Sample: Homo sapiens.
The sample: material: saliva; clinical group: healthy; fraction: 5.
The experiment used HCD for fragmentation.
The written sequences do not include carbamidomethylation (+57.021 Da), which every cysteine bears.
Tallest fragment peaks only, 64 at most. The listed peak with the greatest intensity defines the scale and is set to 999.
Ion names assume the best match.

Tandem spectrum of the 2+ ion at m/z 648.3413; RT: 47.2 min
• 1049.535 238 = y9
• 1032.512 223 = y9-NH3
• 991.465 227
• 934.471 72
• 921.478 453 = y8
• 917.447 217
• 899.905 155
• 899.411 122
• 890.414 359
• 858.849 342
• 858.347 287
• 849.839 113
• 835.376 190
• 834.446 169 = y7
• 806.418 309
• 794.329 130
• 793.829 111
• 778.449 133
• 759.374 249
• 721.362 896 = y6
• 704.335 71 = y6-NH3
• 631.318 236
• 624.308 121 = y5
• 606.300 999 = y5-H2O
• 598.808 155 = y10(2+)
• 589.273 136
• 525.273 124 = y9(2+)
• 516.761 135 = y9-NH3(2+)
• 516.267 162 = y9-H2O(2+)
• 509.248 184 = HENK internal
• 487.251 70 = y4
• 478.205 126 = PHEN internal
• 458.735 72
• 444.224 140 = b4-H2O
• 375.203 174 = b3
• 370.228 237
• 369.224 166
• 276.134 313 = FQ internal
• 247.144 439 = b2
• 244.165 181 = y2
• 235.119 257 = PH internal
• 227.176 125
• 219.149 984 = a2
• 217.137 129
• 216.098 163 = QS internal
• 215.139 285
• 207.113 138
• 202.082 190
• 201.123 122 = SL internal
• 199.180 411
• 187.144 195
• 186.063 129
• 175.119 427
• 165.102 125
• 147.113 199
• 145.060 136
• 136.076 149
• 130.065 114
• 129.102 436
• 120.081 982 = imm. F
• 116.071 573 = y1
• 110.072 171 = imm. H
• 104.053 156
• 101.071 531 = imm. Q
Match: VFQSLPHENKP (prob. 0.99)
Mods: none; Formula: C59H90N16O17; Monoisotopic mass: 1294.6670 Da; Precursor mass error: +0.8 ppm; Explained intensity: 56%; Neutral mass: 1294.668 Da; Order taken from the database: E8-N9